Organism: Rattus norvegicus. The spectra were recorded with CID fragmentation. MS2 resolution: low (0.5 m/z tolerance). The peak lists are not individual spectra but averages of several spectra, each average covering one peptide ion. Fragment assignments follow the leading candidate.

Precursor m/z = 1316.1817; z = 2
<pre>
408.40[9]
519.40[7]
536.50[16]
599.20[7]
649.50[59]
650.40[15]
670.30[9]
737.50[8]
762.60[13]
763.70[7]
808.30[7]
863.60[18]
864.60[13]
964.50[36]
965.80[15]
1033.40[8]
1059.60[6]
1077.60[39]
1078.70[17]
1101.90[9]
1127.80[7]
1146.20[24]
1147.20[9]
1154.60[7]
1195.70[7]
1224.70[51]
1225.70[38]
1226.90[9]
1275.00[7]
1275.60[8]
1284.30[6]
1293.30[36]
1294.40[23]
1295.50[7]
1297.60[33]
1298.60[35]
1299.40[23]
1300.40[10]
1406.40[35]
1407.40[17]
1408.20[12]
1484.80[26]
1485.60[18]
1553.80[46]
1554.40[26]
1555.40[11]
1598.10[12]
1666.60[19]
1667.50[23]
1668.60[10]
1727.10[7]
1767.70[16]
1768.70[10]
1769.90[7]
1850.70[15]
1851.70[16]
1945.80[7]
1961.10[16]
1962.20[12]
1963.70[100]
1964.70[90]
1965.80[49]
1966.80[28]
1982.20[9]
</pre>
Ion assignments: 408.40 is y3, 536.50 is y4, 649.50 is y5, 762.60 is y6, 863.60 is y7, 964.50 is y8, 1077.60 is y9, 1224.70 is y10, 1484.80 is y12, 1598.10 is y13, 1727.10 is y14, 519.40 is y4-NH3, 1059.60 is y9-H2O, 599.20 is b6-NH3, 650.40 is y5 iso1, 763.70 is y6 iso1, 1078.70 is y9 iso1, 1225.70 is y10 iso1
Suggested sequence: C[Carbamidomethyl]VGEGLASMELFLFLTTILQNFK
Match confidence: near certain, 99%
Calculated mass: 2630.3488 Da
Matched intensity: 30%
Bond coverage: 11 of 22
Taxon: Rattus norvegicus
Residues the ladder does not order: C1-M9, F12-L13, N21-K23